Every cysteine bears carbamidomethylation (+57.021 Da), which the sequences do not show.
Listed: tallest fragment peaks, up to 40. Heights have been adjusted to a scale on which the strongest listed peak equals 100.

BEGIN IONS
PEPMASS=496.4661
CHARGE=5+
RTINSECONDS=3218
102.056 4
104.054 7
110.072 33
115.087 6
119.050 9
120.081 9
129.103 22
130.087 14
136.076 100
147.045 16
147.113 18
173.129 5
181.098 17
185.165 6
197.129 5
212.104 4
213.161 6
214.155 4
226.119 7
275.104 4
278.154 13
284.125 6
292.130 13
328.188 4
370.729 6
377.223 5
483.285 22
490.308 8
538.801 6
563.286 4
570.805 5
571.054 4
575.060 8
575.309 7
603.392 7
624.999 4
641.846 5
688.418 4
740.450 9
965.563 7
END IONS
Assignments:
y1 +K 147.113
y2 +M 278.154
y3 +V 377.223
y4 +L 490.308
y5 +L 603.392
y6 +H 740.450
y6++ 370.729
y8 +PQ 965.563
y8++ 483.285
y11++ +TSE 641.846
y16+++ 624.999
b2 +YQ 292.130
y1-H2O 129.103
y1-NH3 130.087
y9-H2O++ 538.801
b2-NH3 275.104
int LV-CO 185.165
int NP 212.104
int LV 213.161
int PQ 226.119
int PQHLLV 688.418
imm. E 102.056
imm. M 104.054
imm. H 110.072
imm. Y 136.076
Potential peptides:
1. YQLSIHKNPNTSEPQHLLVMK isolated at M+1 (0.90)
Modified residues: none
Explained intensity: 75%
Backbone bonds with an ion: 10 of 20
Source protein: Sodium/potassium-transporting ATPase subunit alpha-1 (ATP1A1, P05023)
Species: Homo sapiens
Residues the ladder does not order: Y1-Q2, L3-I5, H6-N10, T11-E13, P14-Q15

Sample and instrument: Species: Homo sapiens. Recorded for this sample: material: bladder tissue; method: LC-MS/MS, Q Exactive HF. For digestion, trypsin was used. The technique used to fragment the peptides was HCD.